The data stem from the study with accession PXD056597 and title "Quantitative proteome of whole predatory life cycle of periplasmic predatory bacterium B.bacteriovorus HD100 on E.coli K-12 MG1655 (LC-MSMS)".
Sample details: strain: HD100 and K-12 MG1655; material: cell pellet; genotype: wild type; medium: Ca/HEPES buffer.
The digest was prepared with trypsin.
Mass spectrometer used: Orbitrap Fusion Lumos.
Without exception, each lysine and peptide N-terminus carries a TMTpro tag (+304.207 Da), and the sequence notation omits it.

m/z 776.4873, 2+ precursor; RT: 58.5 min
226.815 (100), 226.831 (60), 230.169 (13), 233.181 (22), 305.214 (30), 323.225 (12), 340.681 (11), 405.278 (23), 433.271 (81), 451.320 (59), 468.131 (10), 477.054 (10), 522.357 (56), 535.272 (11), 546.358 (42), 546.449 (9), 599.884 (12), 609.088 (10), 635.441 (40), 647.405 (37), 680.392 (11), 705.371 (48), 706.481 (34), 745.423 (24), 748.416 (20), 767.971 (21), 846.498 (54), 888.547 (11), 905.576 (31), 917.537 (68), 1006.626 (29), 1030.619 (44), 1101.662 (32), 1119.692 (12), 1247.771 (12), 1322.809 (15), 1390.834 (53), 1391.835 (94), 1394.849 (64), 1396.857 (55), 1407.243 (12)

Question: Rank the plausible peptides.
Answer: QLTQAALAK
Est. probability: 99%

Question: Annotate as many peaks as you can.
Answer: 451.320 (y1 +K); 522.357 (y2 +A); 635.441 (y3 +L); 706.481 (y4 +A); 905.576 (y6 +QA); 1006.626 (y7 +T); 1119.692 (y8 +L); 433.271 (b1 +Q); 546.358 (b2 +L); 647.405 (b3 +T); 846.498 (b5 +QA); 917.537 (b6 +A); 1030.619 (b7 +L); 1101.662 (b8 +A); 888.547 (y6-NH3); 405.278 (a1); 767.971 (precursor-NH3^2+); 305.214 (whole tag)

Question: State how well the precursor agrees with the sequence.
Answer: Compared with the calculated m/z (776.4893), the error amounts to -2.6 ppm.

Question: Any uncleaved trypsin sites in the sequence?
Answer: None present.